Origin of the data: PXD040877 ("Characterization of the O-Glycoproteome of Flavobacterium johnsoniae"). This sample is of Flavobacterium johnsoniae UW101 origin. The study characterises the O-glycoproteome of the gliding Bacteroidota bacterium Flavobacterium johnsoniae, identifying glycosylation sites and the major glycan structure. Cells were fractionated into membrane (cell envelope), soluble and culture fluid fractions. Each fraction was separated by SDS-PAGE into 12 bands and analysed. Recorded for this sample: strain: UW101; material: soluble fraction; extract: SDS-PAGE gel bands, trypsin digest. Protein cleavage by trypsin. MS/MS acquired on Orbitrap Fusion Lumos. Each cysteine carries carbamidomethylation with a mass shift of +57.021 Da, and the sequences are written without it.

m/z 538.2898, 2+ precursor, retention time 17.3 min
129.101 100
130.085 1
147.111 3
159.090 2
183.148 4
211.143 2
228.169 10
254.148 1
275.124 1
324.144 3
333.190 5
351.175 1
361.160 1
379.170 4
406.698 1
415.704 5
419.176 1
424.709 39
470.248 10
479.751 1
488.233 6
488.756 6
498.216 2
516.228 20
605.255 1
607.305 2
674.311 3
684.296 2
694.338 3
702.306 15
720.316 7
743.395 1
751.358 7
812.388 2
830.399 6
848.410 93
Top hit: VKPGSHHWK [0.99]
Mods: none | Molecular formula: C50H74N16O11 | Calculated mass: 1074.5723 Da | Precursor error: -6.7 ppm | Share of listed intensity explained: 91% | Bond coverage: 8 of 8 | Source protein: Pectate lyase superfamily protein domain-containing protein (Fjoh_4192, A5FC72) | Measured neutral mass: 1074.565 Da
Peak labels: y1-H2O at 129.101 | y1-NH3 at 130.085 | y1 at 147.111 | imm(W) at 159.090 | b2-NH3 at 211.143 | b2 at 228.169 | HH internal at 275.124 | HW internal at 324.144 | y2 at 333.190 | PGSH internal at 379.170 | y7-H2O^2+ at 415.704 | GSHH internal at 419.176 | y7^2+ at 424.709 | y3 at 470.248 | y8-H2O^2+ at 479.751 | y8^2+ at 488.756 | PGSHH internal at 516.228 | y4 at 607.305 | y5 at 694.338 | PGSHHW internal at 702.306 | b7 at 743.395 | y6 at 751.358 | y7-H2O at 830.399 | y7 at 848.410